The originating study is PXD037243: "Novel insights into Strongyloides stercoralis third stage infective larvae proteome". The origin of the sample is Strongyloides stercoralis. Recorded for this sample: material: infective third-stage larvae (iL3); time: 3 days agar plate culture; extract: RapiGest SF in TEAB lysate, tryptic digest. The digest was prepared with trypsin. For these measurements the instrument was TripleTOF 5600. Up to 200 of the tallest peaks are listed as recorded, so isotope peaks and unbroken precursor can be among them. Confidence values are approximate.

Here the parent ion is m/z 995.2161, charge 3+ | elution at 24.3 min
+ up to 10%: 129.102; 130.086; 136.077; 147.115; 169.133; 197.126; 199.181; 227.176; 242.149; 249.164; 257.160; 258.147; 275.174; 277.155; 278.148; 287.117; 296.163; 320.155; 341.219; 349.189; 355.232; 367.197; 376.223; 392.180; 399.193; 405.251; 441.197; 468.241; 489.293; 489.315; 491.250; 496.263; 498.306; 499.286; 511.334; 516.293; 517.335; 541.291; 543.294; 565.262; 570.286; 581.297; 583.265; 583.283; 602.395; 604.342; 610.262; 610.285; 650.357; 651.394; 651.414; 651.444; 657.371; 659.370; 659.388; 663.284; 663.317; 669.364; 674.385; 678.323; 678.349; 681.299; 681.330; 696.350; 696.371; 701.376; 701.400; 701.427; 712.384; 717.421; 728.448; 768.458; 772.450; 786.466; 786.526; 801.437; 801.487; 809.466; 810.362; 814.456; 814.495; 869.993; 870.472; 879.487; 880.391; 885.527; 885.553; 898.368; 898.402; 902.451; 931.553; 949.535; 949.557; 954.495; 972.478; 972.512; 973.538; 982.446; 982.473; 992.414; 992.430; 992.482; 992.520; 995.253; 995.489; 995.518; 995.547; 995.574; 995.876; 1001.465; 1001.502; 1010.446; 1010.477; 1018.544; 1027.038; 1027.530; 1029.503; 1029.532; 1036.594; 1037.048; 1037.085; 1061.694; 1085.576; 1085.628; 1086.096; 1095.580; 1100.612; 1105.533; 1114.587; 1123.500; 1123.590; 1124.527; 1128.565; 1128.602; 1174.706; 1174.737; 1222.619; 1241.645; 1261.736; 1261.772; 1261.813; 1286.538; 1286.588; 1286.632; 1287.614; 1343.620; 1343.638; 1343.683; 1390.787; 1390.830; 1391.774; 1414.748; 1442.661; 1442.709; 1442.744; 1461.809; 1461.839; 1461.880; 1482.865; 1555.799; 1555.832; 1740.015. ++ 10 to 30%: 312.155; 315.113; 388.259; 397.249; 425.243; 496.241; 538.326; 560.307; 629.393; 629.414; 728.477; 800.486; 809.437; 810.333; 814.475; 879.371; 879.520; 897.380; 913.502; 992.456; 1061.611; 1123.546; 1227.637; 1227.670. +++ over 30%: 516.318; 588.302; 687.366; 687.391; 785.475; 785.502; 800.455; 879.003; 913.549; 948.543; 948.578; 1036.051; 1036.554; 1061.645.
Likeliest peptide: IIPVDIYVPGC(+57.02)PPTAESLLYGVLQLQK (99%)
Modifications: carbamidomethylation on C11 | Cleavages seen: 19 of 26
Peak assignments: y1 = 147.12; y2 = 275.17; y3 = 388.26; y4 = 516.32; y5 = 629.39; y6 = 728.48; y7 = 785.48; y8 = 948.54; y9 = 1061.65; y10 = 1174.71; y11 = 1261.74; y12 = 1390.79; y13 = 1461.84; y16++ = 879.00; y19++ = 1036.05; y20++ = 1085.58; b2 = 227.18; b5 = 538.33; b6 = 651.41; b7 = 814.48; b8 = 913.55; b11 = 1227.64; y1-H2O = 129.10; y1-NH3 = 130.09; y2-H2O = 257.16; y2-NH3 = 258.15; y4-H2O = 498.31; y4-NH3 = 499.29; y7-NH3 = 768.46; y12-NH3++ = 687.39; y16-H2O++ = 869.99; y16-NH3++ = 870.47; y19-H2O++ = 1027.04; a2 = 199.18; a8 = 885.55; internal LQ = 242.15; internal IY = 277.16; internal PPT = 296.16; internal PVD = 312.16; internal PGC(+57.02) = 315.11; internal VLQ = 341.22; internal PPTA = 367.20; internal IYV = 376.22; internal PTAE = 399.19; internal IPVD = 425.24; internal VDIY = 491.25; internal PPTAE = 496.24; internal PVDIY = 588.30; Y immonium = 136.08; y19++ isotope = 1036.55; y19++ 2nd isotope = 1037.05